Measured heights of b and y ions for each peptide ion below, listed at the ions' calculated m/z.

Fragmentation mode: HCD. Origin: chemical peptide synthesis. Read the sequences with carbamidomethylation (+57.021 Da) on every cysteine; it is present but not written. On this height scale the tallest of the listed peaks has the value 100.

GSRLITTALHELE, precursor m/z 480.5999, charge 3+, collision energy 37
* 145.0608 -> 4 b2;
* 148.0604 -> 100 y1;
* 261.1445 -> 11 y2;
* 264.1686 -> 5 b5^2;
* 301.1619 -> 91 b3;
* 314.6925 -> 9 b6^2;
* 400.7349 -> 4 b8^2;
* 414.2459 -> 88 b4;
* 525.8063 -> 17 b10^2;
* 527.2460 -> 50 y4;
* 527.3300 -> 74 b5;
* 590.3276 -> 19 b11^2;
* 628.3777 -> 24 b6;
* 640.3301 -> 19 y5;
* 711.3672 -> 21 y6;
* 729.4254 -> 14 b7;
* 800.4625 -> 26 b8;
* 812.4149 -> 13 y7;
* 913.5466 -> 71 b9

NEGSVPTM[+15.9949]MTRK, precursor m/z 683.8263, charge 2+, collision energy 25
* 147.1128 -> 2 y1;
* 244.0928 -> 16 b2;
* 301.1143 -> 6 b3;
* 388.1463 -> 16 b4;
* 440.7226 -> 8 y7^2;
* 487.2147 -> 9 b5;
* 490.2568 -> 2 y8^2;
* 562.2836 -> 26 y10^2;
* 610.7736 -> 2 b11^2;
* 626.8049 -> 9 y11^2;
* 880.4379 -> 100 y7;
* 979.5063 -> 10 y8;
* 1066.5383 -> 5 y9;
* 1123.5598 -> 15 y10

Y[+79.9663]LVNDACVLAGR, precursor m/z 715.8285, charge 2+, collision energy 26
* 175.1190 -> 3 y1;
* 232.1404 -> 18 y2;
* 303.1775 -> 23 y3;
* 357.1210 -> 46 b2;
* 416.2616 -> 24 y4;
* 456.1894 -> 49 b3;
* 488.2375 -> 1 y9^2;
* 515.3300 -> 9 y5;
* 537.7717 -> 10 y10^2;
* 570.2324 -> 3 b4;
* 594.3137 -> 1 y11^2;
* 675.3607 -> 22 y6;
* 685.2593 -> 5 b5;
* 746.3978 -> 21 y7;
* 756.2964 -> 3 b6;
* 861.4247 -> 27 y8;
* 916.3270 -> 3 b7;
* 975.4677 -> 100 y9;
* 1015.3954 -> 3 b8;
* 1074.5360 -> 22 y10;
* 1128.4795 -> 3 b9

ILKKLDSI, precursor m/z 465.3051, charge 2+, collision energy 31
* 132.1019 -> 14 y1;
* 219.1339 -> 15 y2;
* 227.1754 -> 16 b2;
* 242.1863 -> 10 b4^2;
* 334.1609 -> 1 y3;
* 352.2211 -> 6 y6^2;
* 399.7578 -> 4 b7^2;
* 408.7631 -> 34 y7^2;
* 447.2449 -> 2 y4;
* 483.3653 -> 9 b4;
* 575.3399 -> 30 y5;
* 596.4494 -> 5 b5;
* 703.4349 -> 100 y6;
* 711.4763 -> 7 b6;
* 798.5084 -> 11 b7;
* 816.5189 -> 56 y7

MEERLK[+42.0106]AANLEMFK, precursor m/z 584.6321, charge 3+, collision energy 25
* 147.1128 -> 5 y1;
* 261.0904 -> 11 b2;
* 294.1812 -> 7 y2;
* 415.2155 -> 19 b6^2;
* 425.2217 -> 4 y3;
* 450.7340 -> 16 b7^2;
* 462.2364 -> 1 y8^2;
* 486.2526 -> 1 b8^2;
* 543.2740 -> 5 b9^2;
* 547.2892 -> 2 y9^2;
* 554.2643 -> 5 y4;
* 599.8161 -> 7 b10^2;
* 659.3181 -> 3 b5;
* 664.3373 -> 2 b11^2;
* 667.3484 -> 8 y5;
* 681.8818 -> 5 y11^2;
* 746.4030 -> 70 y12^2;
* 781.3913 -> 19 y6;
* 810.9243 -> 100 y13^2;
* 829.4236 -> 5 b6;
* 852.4284 -> 15 y7;
* 900.4608 -> 6 b7;
* 923.4655 -> 20 y8;
* 971.4979 -> 4 b8;
* 1085.5408 -> 1 b9

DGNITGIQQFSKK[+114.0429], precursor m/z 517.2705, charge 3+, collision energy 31
* 173.0557 -> 29 b2;
* 261.1557 -> 62 y1;
* 287.0986 -> 100 b3;
* 389.2507 -> 20 y2;
* 400.1827 -> 14 b4;
* 440.2378 -> 20 y6^2;
* 476.2827 -> 61 y3;
* 496.7798 -> 10 y7^2;
* 575.8144 -> 23 y9^2;
* 623.3511 -> 77 y4;
* 632.3564 -> 10 y10^2;
* 671.3359 -> 10 b7;
* 751.4097 -> 47 y5;
* 879.4683 -> 28 y6;
* 992.5524 -> 10 y7

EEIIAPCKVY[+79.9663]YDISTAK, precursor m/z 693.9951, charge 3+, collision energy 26
* 147.1128 -> 5 y1;
* 218.1499 -> 1 y2;
* 259.0925 -> 15 b2;
* 372.1765 -> 10 b3;
* 406.2296 -> 2 y4;
* 485.2606 -> 2 b4;
* 519.3137 -> 2 y5;
* 520.7205 -> 2 y8^2;
* 714.3174 -> 5 y11^2;
* 762.8439 -> 100 y12^2;
* 798.3624 -> 90 y13^2;
* 854.9044 -> 38 y14^2;
* 911.4465 -> 23 y15^2;
* 1040.4336 -> 5 y8;
* 1139.5021 -> 6 y9

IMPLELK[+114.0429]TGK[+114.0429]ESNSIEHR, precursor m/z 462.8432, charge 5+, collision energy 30
* 156.5926 -> 4 y2^2;
* 175.1190 -> 21 y1;
* 221.1139 -> 3 y3^2;
* 245.1318 -> 23 b2;
* 277.6559 -> 6 y4^2;
* 312.1779 -> 49 y2;
* 321.1719 -> 9 y5^2;
* 342.1846 -> 8 b3;
* 378.1934 -> 5 y6^2;
* 405.2022 -> 2 y9^3;
* 421.7094 -> 8 y7^2;
* 424.2093 -> 5 y10^3;
* 441.2205 -> 100 y3;
* 455.2686 -> 4 b4;
* 457.8919 -> 3 y11^3;
* 486.2307 -> 7 y8^2;
* 519.2765 -> 2 b12^3;
* 538.6046 -> 7 y12^3;
* 554.3045 -> 28 y4;
* 557.2908 -> 4 b13^3;
* 576.2992 -> 8 y13^3;
* 584.3112 -> 7 b5;
* 607.2996 -> 13 y9^2;
* 619.3134 -> 6 y14^3;
* 635.8104 -> 15 y10^2;
* 641.3365 -> 27 y5;
* 657.0081 -> 4 y15^3;
* 686.3342 -> 25 y11^2;
* 755.3795 -> 10 y6;
* 807.4031 -> 9 y12^2;
* 842.4115 -> 12 y7;
* 863.9452 -> 4 y13^2;
* 928.4665 -> 3 y14^2;
* 971.4541 -> 9 y8

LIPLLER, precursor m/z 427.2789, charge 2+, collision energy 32
* 175.1190 -> 20 y1;
* 227.1754 -> 7 b2;
* 304.1616 -> 5 y2;
* 314.1949 -> 36 y5^2;
* 324.2282 -> 4 b3;
* 417.2456 -> 40 y3;
* 530.3297 -> 41 y4;
* 627.3824 -> 100 y5

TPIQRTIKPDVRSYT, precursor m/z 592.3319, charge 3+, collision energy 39
* 120.0655 -> 7 y1;
* 199.1077 -> 10 b2;
* 283.1288 -> 1 y2;
* 298.6794 -> 7 b5^2;
* 312.1918 -> 2 b3;
* 349.2032 -> 3 b6^2;
* 419.2087 -> 14 y7^2;
* 440.2504 -> 2 b4;
* 483.2562 -> 2 y8^2;
* 526.2620 -> 4 y4;
* 596.3515 -> 12 b5;
* 625.3304 -> 100 y5;
* 668.3726 -> 2 y11^2;
* 697.3992 -> 5 b6;
* 732.4019 -> 11 y12^2;
* 740.3574 -> 19 y6;
* 788.9439 -> 16 y13^2;
* 810.4832 -> 4 b7;
* 837.4101 -> 46 y7;
* 938.5782 -> 5 b8;
* 965.5051 -> 6 y8;
* 1078.5891 -> 2 y9;
* 1179.6368 -> 2 y10

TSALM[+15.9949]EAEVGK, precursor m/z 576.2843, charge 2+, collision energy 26
* 147.1128 -> 6 y1;
* 189.0870 -> 44 b2;
* 204.1343 -> 54 y2;
* 260.1241 -> 40 b3;
* 303.2027 -> 30 y3;
* 373.2082 -> 18 b4;
* 390.1838 -> 17 y7^2;
* 432.2453 -> 16 y4;
* 446.7259 -> 37 y8^2;
* 482.2444 -> 64 y9^2;
* 503.2824 -> 21 y5;
* 520.2436 -> 7 b5;
* 525.7604 -> 28 y10^2;
* 632.3250 -> 44 y6;
* 649.2861 -> 4 b6;
* 720.3232 -> 5 b7;
* 779.3604 -> 100 y7;
* 849.3658 -> 9 b8;
* 892.4445 -> 58 y8;
* 948.4343 -> 10 b9;
* 963.4816 -> 67 y9;
* 1005.4557 -> 2 b10;
* 1050.5135 -> 7 y10